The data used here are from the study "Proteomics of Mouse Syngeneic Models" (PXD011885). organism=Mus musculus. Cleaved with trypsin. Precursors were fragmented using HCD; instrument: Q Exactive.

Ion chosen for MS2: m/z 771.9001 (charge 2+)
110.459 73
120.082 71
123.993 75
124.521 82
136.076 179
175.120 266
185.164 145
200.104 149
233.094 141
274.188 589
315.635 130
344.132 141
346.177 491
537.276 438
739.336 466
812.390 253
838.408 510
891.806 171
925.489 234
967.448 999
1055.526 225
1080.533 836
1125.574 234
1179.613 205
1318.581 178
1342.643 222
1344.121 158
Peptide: YSLVLEVSDSGAFR [99%]
Modifications: none | Molecular formula: C69H107N17O23 | Monoisotopic mass: 1541.7726 Da | Share of listed intensity explained: 60% | Cleavages seen: 7 of 13 | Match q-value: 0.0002 | Protein match: Adipocyte plasma membrane-associated protein (Apmap, Q9D7N9) | Taxon: Mus musculus | Precursor neutral mass: 1541.786 Da | Order not shown by the fragments: Y1-L3, S8-D9, S10-F13
Marked peaks:
- imm(F), 120.082
- imm(Y), 136.076
- y1+, 175.120
- b2-H2O+, 233.094
- b3-H2O+, 346.177
- y5+, 537.276
- y7+, 739.336
- y8+, 838.408
- y9+, 967.448
- y10+, 1080.533
- y11+, 1179.613